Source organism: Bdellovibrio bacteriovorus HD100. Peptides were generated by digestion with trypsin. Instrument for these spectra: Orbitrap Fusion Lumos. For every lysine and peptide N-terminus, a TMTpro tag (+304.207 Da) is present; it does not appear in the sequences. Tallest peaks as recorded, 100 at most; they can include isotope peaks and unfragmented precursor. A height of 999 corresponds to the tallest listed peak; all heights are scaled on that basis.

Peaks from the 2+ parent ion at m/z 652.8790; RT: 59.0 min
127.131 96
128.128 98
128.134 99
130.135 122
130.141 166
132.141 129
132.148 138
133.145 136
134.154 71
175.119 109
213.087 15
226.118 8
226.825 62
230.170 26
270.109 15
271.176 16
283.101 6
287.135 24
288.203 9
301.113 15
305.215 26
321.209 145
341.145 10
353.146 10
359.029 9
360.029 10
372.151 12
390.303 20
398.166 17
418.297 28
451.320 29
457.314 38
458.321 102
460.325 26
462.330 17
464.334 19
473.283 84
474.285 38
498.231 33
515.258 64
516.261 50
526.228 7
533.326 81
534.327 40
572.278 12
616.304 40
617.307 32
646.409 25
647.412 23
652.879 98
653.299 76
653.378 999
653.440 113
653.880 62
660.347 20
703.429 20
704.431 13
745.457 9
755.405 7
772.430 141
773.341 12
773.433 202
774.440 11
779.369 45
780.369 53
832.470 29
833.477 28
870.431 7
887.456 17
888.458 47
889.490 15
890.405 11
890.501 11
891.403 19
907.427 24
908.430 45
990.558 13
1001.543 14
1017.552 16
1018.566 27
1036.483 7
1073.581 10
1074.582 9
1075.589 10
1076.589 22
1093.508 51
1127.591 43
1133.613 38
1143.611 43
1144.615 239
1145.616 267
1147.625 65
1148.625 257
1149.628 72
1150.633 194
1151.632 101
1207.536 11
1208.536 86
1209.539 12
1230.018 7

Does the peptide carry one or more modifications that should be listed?
No modification to report.

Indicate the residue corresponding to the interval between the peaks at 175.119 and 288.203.
It works out to 113.084, which fits leucine or isoleucine (L/I) (residue mass 113.084).

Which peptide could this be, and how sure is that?
1) IDIGEGQIR (99%)

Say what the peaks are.
127.131 (reporter ion) | 128.128 (reporter ion) | 128.134 (reporter ion) | 130.135 (reporter ion) | 130.141 (reporter ion) | 132.141 (reporter ion) | 132.148 (reporter ion) | 133.145 (reporter ion) | 134.154 (reporter ion) | 175.119 (y1) | 271.176 (y2-NH3) | 288.203 (y2) | 305.215 (whole tag) | 390.303 (a1) | 418.297 (b1) | 473.283 (y4) | 474.285 (y4 isotope) | 533.326 (b2) | 534.327 (b2 isotope) | 646.409 (b3) | 652.879 (parent^2) | 703.429 (b4) | 704.431 (b4 isotope) | 755.405 (y7-NH3) | 772.430 (y7) | 832.470 (b5) | 833.477 (b5 isotope) | 870.431 (y8-NH3) | 887.456 (y8) | 889.490 (b6) | 890.501 (b6 isotope) | 1017.552 (b7)

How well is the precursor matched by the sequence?
Error +1.1 ppm vs. calculated m/z 652.8783.